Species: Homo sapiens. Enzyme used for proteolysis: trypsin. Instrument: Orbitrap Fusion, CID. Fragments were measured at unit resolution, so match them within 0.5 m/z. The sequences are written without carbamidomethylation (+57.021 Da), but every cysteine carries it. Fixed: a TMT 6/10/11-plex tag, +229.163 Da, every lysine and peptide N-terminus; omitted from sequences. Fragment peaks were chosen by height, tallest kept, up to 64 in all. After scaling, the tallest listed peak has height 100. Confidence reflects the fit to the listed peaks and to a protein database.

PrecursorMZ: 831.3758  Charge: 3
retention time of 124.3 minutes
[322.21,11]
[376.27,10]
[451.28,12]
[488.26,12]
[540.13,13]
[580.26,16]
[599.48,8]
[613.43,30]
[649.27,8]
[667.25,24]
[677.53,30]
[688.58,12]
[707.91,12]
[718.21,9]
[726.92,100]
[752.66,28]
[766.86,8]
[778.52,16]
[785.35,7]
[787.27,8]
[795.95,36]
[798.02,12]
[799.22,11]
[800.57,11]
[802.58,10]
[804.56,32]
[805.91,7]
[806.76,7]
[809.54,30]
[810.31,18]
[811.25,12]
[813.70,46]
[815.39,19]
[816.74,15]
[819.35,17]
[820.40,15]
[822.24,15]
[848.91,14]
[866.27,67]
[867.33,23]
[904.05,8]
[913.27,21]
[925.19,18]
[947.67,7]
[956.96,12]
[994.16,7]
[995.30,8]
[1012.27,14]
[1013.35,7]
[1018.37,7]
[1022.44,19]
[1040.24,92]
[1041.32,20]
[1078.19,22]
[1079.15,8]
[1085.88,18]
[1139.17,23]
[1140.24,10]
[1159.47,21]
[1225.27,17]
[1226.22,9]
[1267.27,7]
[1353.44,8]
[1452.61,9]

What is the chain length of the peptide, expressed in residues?
Its length is 18 residues.

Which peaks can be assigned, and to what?
y2 at 322.21 | y3 at 451.28 | y4 at 580.26 | y5 at 667.25 | y6 at 795.95 | y7 at 925.19 | y8 at 1040.24 | y9 at 1139.17 | y10 at 1267.27 | y11^2 at 707.91 | y13^2 at 813.70 | b5 at 866.27 | b7 at 1078.19 | b8 at 1225.27 | b9 at 1353.44 | b9^2 at 677.53 | b10 at 1452.61 | b10^2 at 726.92 | b12^2 at 848.91 | b13^2 at 913.27 | b14^2 at 956.96 | b16^2 at 1085.88 | b17^2 at 1159.47 | y5-H2O at 649.27 | b14-H2O^2 at 947.67 | b15-H2O^2 at 1012.27 | b5 iso1 at 867.33 | y8 iso1 at 1041.32 | b7 iso1 at 1079.15 | y9 iso1 at 1140.24 | b8 iso1 at 1226.22

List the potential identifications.
1. VM(+15.99)FENPDFQVDEESEEFR (prob. 99%)

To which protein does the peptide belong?
Nucleolar protein 10 (NOL10, Q9BSC4), residues 487 to 504.

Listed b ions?
b5, b7, b8, b9, b10, b12, b13, b14, b16 and b17.